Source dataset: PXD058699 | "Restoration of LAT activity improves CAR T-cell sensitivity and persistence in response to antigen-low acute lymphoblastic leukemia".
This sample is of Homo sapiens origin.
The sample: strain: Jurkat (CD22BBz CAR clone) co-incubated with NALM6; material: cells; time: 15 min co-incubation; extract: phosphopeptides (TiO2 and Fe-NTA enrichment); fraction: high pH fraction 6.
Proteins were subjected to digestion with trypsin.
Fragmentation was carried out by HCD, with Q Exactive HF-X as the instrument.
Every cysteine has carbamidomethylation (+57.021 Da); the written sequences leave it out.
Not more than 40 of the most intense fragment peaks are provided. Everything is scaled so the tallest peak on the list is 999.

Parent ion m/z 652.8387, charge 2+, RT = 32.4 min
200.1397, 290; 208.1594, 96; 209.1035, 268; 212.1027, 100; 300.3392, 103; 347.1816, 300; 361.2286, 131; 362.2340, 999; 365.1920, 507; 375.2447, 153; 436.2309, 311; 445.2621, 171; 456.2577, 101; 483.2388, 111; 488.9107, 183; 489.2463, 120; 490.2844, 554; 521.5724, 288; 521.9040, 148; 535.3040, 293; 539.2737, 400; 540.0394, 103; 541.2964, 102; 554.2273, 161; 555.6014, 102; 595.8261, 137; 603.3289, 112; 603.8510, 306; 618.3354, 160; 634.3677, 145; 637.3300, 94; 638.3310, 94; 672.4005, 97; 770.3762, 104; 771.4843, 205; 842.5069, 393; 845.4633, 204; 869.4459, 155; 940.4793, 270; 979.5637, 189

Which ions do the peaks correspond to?
208.1594 is y2 +GK[+4.0251], 362.2340 is y4 +PG, 770.3762 is y7 +VQT[+79.9663], 869.4459 is y8 +V, 940.4793 is y9 +A, 539.2737 is y10(2+) +H, 365.1920 is b3 +NLH, 436.2309 is b4 +A, 535.3040 is b5 +V, 634.3677 is b6 +V, 672.4005 is y7-H3PO4, 842.5069 is y9-H3PO4, 979.5637 is y10-H3PO4, 490.2844 is y10-H3PO4(2+), 347.1816 is b3-H2O, 845.4633 is b8-H3PO4, 200.1397 is a2, 603.8510 is p-H3PO4(2+), 209.1035 is internal-HA, 212.1027 is internal-PGG

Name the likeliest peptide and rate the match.
* NLHAVVQT[+79.9663]PGGK[+4.0251] (99%)